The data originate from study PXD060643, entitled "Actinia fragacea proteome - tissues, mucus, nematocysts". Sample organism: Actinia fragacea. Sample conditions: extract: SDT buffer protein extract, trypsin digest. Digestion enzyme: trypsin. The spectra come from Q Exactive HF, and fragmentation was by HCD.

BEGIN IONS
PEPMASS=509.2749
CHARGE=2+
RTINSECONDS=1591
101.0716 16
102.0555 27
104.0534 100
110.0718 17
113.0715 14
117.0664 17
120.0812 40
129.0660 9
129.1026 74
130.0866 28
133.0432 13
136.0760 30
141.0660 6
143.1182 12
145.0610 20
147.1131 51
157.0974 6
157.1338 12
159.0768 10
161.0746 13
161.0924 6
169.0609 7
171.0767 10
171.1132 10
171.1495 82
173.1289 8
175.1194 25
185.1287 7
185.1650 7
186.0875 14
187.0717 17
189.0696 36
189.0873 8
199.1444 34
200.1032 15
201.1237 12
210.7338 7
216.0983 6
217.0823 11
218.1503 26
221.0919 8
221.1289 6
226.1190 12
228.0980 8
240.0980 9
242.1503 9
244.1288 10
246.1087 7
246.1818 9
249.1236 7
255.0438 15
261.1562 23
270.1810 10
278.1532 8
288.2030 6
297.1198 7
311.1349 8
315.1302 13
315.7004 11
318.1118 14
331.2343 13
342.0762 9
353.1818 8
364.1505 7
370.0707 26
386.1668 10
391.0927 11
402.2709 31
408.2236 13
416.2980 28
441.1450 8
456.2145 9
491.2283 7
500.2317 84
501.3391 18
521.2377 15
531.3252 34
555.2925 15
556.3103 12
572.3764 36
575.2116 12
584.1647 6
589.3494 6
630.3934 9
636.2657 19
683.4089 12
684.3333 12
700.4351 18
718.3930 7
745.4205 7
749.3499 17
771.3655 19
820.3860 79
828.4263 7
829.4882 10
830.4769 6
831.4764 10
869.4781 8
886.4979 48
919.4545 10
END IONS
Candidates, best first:
1. MGEQAVALAK (0.99)
Mods: none; Chemical formula: C43H76N12O14S; Theoretical neutral mass: 1016.5325 Da; Precursor mass error: +2.7 ppm; Backbone bonds with an ion: 9 of 9; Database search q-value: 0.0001; Source protein: Propionyl-CoA carboxylase alpha chain, mitochondrial (LOC116286391, A0A6P8GWY6); Position in protein: 300-309; Neutral mass: 1016.535 Da; Peptide ends: one end was not made by the enzyme; Residues whose order the peaks leave open: none
Assigned peaks: [(147.1131, "y_1"), (218.1503, "y_2"), (331.2343, "y_3"), (402.2709, "y_4"), (501.3391, "y_5"), (572.3764, "y_6"), (700.4351, "y_7"), (886.4979, "y_9"), (189.0696, "b_2"), (318.1118, "b_3"), (129.1026, "y_1-H2O"), (130.0866, "y_1-NH3"), (201.1237, "y_2-NH3"), (683.4089, "y_7-NH3"), (869.4781, "y_9-NH3"), (161.0746, "a_2"), (242.1503, "internal AVA"), (297.1198, "internal GEQ-H2O"), (315.1302, "internal GEQ"), (386.1668, "internal GEQA"), (101.0716, "Imm-Q"), (102.0555, "Imm-E"), (104.0534, "Imm-M")]